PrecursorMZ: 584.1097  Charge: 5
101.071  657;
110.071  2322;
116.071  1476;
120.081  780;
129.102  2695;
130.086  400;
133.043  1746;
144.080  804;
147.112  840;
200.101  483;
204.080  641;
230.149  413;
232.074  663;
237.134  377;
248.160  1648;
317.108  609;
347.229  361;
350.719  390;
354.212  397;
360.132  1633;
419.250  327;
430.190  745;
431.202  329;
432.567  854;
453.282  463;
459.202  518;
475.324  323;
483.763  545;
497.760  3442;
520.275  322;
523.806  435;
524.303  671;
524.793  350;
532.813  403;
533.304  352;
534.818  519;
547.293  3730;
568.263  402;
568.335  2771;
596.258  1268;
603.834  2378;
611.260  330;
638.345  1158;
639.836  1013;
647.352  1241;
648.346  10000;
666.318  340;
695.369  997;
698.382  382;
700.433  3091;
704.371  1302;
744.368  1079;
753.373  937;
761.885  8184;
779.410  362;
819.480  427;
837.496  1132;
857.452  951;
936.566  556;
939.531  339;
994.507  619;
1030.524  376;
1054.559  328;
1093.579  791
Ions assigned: 147.11 = y1 +K, 248.16 = y2 +T, 347.23 = y3 +V, 475.32 = y4 +K, 700.43 = y6 +PQ, 350.72 = y6(2+), 837.50 = y7 +H, 419.25 = y7(2+), 936.57 = y8 +V, 532.81 = y9(2+) +Q, 568.34 = y10(2+) +A, 648.35 = y11(2+) +C(+57.02), 432.57 = y11(3+), 744.37 = b6, 857.45 = b7 +L, 994.51 = b8 +H, 497.76 = b8(2+), 1093.58 = b9 +V, 547.29 = b9(2+), 603.83 = b10(2+) +I, 647.35 = b11(2+) +S, 704.37 = b12(2+) +N, 761.89 = b13(2+) +D, 129.10 = y1-18, 130.09 = y1-17, 230.15 = y2-18, 116.07 = y2-17(2+), 819.48 = y7-18, 523.81 = y9-18(2+), 524.30 = y9-17(2+), 639.84 = y11-17(2+), 638.35 = b11-18(2+), 695.37 = b12-18(2+), 753.37 = b13-17(2+), 200.10 = internal-AQ, 204.08 = internal-C(+57.02)A-28, 232.07 = internal-C(+57.02)A, 237.13 = internal-HV, 317.11 = internal-SND, 354.21 = internal-PQK, 360.13 = internal-C(+57.02)AQ, 430.19 = internal-ISND, 453.28 = internal-PQKV, 459.20 = internal-VC(+57.02)AQ, 101.07 = imm Q, 110.07 = imm H, 133.04 = imm C(cam)
Leading candidate: KLQC(+57.02)VDLHVISNDVC(+57.02)AQVHPQKVTK, probability 0.99
Calculated mass: 2915.5110 Da | Precursor error: +0.4 ppm | Explained intensity: 89% | Taxon: Homo sapiens | Neutral mass: 2915.512 Da | Stretches of unproven order: K1-D6, P20-Q21

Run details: Sample origin: Homo sapiens. The proteins had been digested by trypsin. MS2 fragmentation method: HCD.